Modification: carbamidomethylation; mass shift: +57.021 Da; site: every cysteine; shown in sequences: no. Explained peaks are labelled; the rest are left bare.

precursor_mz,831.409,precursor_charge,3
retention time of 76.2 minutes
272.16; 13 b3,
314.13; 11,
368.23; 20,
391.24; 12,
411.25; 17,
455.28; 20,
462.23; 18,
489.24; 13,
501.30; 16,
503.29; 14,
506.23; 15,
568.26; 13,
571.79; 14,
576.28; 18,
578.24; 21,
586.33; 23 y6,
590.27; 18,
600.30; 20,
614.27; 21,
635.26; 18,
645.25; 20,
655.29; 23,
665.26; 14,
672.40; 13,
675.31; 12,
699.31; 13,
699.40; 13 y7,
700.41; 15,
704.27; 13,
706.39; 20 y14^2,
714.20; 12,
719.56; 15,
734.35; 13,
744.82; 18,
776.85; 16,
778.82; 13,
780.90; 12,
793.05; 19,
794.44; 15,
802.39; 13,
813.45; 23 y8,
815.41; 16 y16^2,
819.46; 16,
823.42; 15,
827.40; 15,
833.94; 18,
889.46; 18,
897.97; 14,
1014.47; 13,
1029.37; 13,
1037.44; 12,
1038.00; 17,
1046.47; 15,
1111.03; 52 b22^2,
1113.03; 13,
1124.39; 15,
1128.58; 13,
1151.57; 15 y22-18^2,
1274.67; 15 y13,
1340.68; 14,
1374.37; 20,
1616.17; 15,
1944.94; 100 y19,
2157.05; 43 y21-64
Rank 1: TAVFESDIAM(+15.99)HAGYGINILGSGPR
Confidence in the match: good
Formula: C109H170N30O35S; Calculated monoisotopic mass: 2491.2166 Da; Matched intensity: 29%; Bond coverage: 9 of 23; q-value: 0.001; Protein match: Complement component C9 (c9, A0A6P6K562); Precursor neutral mass: 2491.205 Da

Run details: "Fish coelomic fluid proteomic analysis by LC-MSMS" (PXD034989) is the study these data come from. For digestion, trypsin was used. The instrument used was timsTOF Pro.